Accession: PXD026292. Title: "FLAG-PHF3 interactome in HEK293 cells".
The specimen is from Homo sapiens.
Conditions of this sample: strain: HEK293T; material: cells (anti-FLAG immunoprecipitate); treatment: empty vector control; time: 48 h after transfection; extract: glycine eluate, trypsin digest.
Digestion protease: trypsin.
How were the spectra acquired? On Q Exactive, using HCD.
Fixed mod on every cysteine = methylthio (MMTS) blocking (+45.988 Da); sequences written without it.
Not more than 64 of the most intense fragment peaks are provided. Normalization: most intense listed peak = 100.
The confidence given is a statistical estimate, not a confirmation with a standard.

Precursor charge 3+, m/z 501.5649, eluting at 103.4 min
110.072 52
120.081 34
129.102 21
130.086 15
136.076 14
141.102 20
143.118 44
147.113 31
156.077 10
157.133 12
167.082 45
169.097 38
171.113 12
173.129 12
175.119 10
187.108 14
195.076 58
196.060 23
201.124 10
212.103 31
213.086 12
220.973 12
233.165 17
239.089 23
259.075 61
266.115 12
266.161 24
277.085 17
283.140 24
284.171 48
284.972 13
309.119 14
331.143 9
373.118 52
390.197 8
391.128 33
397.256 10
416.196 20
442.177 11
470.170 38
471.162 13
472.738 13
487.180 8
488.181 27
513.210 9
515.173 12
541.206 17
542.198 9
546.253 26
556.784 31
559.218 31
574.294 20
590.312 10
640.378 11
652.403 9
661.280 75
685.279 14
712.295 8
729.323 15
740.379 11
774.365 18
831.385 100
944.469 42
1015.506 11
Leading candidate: EM(ox)NPALGIDCLHK (near certain, 99%)
Theoretical neutral mass: 1501.6727 Da
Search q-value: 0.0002
From protein: T-complex protein 1 subunit epsilon (CCT5, P48643)
Organism: Homo sapiens
Peak identities: y7 at 831.385, y5 at 661.280, b2-H2O at 259.075, b3-H2O at 373.118, immonium H at 110.072, y2 at 284.171, int LG-CO at 143.118, y8 at 944.469, b4-H2O at 470.170, int PA at 169.097, b3 at 391.128, int NP at 212.103, y10²⁺ at 556.784, b5 at 559.218, y1 at 147.113, b4 at 488.181, y4 at 546.253, y2-H2O at 266.161, int NPA at 283.140, y1-H2O at 129.102, y7²⁺ at 416.196, int PA-CO at 141.102, y6 at 774.365, b2 at 277.085, b5-H2O at 541.206, y1-NH3 at 130.086, b7 at 729.323, y8²⁺ at 472.738, int DCLH at 515.173, b2-CH4SO at 213.086, int LG at 171.113, y9 at 1015.506, y3 at 397.256, y5²⁺ at 331.143, b7-NH3 at 712.295